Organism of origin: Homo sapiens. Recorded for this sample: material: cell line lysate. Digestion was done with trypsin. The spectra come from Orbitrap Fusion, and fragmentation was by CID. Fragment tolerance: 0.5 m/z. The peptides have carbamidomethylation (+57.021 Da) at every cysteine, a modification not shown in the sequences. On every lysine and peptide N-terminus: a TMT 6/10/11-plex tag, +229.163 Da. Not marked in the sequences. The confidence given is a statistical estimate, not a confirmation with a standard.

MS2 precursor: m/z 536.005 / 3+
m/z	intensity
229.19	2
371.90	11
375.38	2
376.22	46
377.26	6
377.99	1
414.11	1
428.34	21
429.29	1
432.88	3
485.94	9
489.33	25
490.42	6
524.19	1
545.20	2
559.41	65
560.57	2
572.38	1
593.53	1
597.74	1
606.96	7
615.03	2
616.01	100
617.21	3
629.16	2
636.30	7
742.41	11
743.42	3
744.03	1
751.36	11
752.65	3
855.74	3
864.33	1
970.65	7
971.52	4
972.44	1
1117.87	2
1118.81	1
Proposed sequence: TIQGLIDFIK (confidence 99%)
PTMs: only the fixed ones | Monoisotopic mass: 1604.9907 Da | Bond coverage: 5 of 9 | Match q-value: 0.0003 | Neutral mass: 1604.993 Da | Order taken from the database: T1-L5
Annotated peaks:
  376.22 y1
  489.33 y2
  636.30 y3
  751.36 y4
  432.88 y5++
  742.41 b5
  371.90 b5++
  855.74 b6
  428.34 b6++
  970.65 b7
  485.94 b7++
  559.41 b8++
  616.01 b9++
  606.96 b9-H2O++
  377.26 y1 M+1
  490.42 y2 M+1
  743.42 b5 M+1
  971.52 b7 M+1